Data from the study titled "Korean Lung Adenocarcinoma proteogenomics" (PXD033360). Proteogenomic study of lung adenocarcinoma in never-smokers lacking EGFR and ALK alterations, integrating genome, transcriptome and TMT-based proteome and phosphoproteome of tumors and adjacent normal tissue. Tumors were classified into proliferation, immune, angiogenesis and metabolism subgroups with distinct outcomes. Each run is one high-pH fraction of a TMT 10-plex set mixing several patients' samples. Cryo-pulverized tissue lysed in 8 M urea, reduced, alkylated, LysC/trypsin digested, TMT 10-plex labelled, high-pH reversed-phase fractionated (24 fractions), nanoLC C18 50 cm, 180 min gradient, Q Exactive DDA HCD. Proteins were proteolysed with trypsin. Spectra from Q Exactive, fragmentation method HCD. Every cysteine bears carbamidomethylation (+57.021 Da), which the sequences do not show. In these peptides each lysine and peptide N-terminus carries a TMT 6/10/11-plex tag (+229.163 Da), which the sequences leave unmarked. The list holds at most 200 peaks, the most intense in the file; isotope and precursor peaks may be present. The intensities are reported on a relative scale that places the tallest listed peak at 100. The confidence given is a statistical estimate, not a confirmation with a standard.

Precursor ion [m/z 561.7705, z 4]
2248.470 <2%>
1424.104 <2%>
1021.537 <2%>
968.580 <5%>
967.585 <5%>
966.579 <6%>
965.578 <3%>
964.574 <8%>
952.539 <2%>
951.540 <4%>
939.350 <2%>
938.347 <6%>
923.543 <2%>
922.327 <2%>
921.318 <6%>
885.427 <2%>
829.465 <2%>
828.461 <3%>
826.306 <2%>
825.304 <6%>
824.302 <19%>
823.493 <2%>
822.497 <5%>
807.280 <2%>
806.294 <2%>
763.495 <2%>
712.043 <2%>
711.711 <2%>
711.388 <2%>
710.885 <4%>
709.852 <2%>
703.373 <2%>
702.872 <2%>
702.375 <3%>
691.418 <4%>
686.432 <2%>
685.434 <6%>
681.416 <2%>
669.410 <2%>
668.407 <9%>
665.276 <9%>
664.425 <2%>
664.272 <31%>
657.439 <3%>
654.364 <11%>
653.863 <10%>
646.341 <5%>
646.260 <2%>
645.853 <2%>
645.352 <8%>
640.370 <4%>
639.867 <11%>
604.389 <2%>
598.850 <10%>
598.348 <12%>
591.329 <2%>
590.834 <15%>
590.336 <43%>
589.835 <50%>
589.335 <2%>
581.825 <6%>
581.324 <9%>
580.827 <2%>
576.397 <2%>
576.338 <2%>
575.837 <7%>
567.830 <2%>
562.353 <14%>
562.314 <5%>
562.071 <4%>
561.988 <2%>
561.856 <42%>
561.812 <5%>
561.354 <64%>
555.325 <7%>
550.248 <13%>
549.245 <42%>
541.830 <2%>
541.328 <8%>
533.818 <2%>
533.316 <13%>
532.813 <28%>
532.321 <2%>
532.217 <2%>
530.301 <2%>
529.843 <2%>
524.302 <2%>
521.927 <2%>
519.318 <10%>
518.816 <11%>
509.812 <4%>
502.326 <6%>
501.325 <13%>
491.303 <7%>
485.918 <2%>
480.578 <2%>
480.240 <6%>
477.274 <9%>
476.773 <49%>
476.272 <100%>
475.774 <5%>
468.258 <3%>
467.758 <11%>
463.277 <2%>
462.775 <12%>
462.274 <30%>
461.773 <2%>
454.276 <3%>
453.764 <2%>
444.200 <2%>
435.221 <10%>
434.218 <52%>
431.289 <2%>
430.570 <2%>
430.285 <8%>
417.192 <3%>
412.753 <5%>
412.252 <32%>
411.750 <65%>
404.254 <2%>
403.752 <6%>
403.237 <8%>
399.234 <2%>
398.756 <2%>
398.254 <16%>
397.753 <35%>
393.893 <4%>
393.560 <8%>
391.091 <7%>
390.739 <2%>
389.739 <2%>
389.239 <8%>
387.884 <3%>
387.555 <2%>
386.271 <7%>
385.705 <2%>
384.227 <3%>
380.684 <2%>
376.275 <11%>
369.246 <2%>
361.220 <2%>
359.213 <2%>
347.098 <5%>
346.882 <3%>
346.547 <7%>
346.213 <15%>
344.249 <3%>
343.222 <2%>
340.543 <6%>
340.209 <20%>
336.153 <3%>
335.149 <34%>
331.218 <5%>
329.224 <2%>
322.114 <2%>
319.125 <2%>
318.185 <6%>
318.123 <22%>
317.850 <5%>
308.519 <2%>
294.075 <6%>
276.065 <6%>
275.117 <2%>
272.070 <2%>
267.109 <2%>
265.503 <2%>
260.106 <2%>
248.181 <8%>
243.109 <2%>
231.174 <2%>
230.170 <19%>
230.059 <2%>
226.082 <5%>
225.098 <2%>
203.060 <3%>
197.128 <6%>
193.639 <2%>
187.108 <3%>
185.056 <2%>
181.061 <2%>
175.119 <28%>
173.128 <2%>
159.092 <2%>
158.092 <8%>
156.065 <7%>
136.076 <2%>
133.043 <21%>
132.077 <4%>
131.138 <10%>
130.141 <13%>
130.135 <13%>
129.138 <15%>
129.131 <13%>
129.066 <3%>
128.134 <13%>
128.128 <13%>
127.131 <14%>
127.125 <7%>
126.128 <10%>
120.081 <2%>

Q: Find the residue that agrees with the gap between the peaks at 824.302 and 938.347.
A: The step is 114.045; asparagine (N) has residue mass 114.043 and matches it.

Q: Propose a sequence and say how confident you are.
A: RWLHEINQNCDDVCR
Estimated probability: 99%

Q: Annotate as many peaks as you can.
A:
* 126.13 = reporter
* 127.13 = reporter
* 127.13 = reporter
* 128.13 = reporter
* 128.13 = reporter
* 129.13 = reporter
* 129.14 = reporter
* 130.14 = reporter
* 130.14 = reporter
* 131.14 = reporter
* 133.04 = immonium C(cam)
* 158.09 = y1-NH3+
* 159.09 = immonium W
* 175.12 = y1+
* 193.64 = b1++
* 230.17 = whole tag
* 231.17 = whole tag isotope
* 243.11 = internal NQ
* 260.11 = internal VC
* 267.11 = internal HE
* 276.07 = internal CD
* 317.85 = b5+++
* 318.12 = y2-NH3+
* 318.19 = b5+++ isotope
* 319.13 = y2-NH3+ isotope
* 335.15 = y2+
* 336.15 = y2+ isotope
* 343.22 = b3++
* 386.27 = b1+
* 391.09 = internal CDD
* 393.56 = b7+++
* 393.89 = b7+++ isotope
* 403.24 = b4-NH3++
* 411.75 = b4++
* 412.25 = b4++ isotope
* 412.75 = b4++ 2nd isotope
* 417.19 = y3-NH3+
* 434.22 = y3+
* 435.22 = y3+ isotope
* 467.76 = b5-NH3++
* 468.26 = b5-NH3++ isotope
* 476.27 = b5++
* 476.77 = b5++ isotope
* 477.27 = b5++ 2nd isotope
* 524.30 = b6-NH3++
* 532.22 = y4-NH3+
* 532.81 = b6++
* 533.32 = b6++ isotope
* 533.82 = b6++ 2nd isotope
* 549.25 = y4+
* 550.25 = y4+ isotope
* 555.33 = b2-NH3+
* 580.83 = b7-H2O++
* 581.32 = b7-NH3++
* 581.83 = b7-NH3++ isotope
* 589.84 = b7++
* 590.34 = b7++ isotope
* 590.83 = b7++ 2nd isotope
* 645.35 = b8-NH3++
* 645.85 = b8-NH3++ isotope
* 646.26 = y5-H2O+
* 653.86 = b8++
* 654.36 = b8++ isotope
* 657.44 = a3+
* 664.27 = y5+
* 665.28 = y5+ isotope
* 668.41 = b3-NH3+
* 669.41 = b3-NH3+ isotope
* 685.43 = b3+
* 686.43 = b3+ isotope
* 702.38 = b9-NH3++
* 702.87 = b9-NH3++ isotope
* 703.37 = b9-NH3++ 2nd isotope
* 710.89 = b9++
* 711.39 = b9++ isotope
* 806.29 = y6-H2O+
* 807.28 = y6-NH3+
* 822.50 = b4+
* 823.49 = b4+ isotope
* 824.30 = y6+
* 825.30 = y6+ isotope
* 826.31 = y6+ 2nd isotope
* 921.32 = y7-NH3+
* 922.33 = y7-NH3+ isotope
* 923.54 = a5+
* 938.35 = y7+
* 939.35 = y7+ isotope
* 951.54 = b5+
* 952.54 = b5+ isotope

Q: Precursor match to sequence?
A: The expected m/z is 561.7705, making the error +0.1 ppm.

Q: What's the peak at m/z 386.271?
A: The identity of the m/z 386.271 peak is b1+: the first residue (R), charge 1+.

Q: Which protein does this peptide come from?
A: Ras-related protein Rab-35 (RAB35, Q15286), residues 101 to 115.